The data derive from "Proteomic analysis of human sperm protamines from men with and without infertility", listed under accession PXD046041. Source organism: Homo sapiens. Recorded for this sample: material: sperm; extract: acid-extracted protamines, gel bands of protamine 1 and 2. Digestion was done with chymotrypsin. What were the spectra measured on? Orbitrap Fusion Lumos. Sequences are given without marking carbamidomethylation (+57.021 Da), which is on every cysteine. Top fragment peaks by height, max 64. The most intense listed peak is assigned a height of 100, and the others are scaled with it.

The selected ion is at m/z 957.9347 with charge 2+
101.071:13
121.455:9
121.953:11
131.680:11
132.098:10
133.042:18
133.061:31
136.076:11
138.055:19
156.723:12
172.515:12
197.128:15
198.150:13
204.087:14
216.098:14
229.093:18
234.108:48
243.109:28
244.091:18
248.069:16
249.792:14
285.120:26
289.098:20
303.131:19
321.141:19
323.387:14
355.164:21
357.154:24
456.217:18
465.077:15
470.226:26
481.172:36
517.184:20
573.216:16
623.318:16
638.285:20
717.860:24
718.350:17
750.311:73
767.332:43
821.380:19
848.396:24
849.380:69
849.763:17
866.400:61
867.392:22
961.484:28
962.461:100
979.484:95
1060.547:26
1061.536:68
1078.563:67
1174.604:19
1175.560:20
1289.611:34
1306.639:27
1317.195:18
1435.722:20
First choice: QDSLGHEVIVNNQCSTN
Assignment confidence: high
Alternative assignments: none in contention
Formula: C76H123N25O31S
Intensity explained: 73%
Bond coverage: 11 of 16
Protein match: A-kinase anchor protein 4 (AKAP4, Q5JQC9)
Location: 752-768
Protein's organism: Homo sapiens
Neutral mass: 1913.855 Da
Marked peaks: 133.061 = y_1+ | 234.108 = y_2+ | 321.141 = y_3+ | 481.172 = y_4+ | 244.091 = b_2+ | 638.285 = b_6+ | 767.332 = b_7+ | 866.400 = b_8+ | 979.484 = b_9+ | 1078.563 = b_10+ | 1306.639 = b_12+ | 717.860 = b_13++ | 750.311 = b_7-NH3+ | 848.396 = b_8-H2O+ | 849.380 = b_8-NH3+ | 961.484 = b_9-H2O+ | 962.461 = b_9-NH3+ | 1060.547 = b_10-H2O+ | 1061.536 = b_10-NH3+ | 1175.560 = b_11-NH3+ | 1289.611 = b_12-NH3+ | 101.071 = a_1+ | 216.098 = a_2+ | 303.131 = a_3+ | 229.093 = int(NN) | 243.109 = int(NQ) | 248.069 = int(CS) | 289.098 = int(QC) | 357.154 = int(NNQ) | 456.217 = int(VNNQ) | 517.184 = int(NNQC) | 133.042 = imm(C(cam))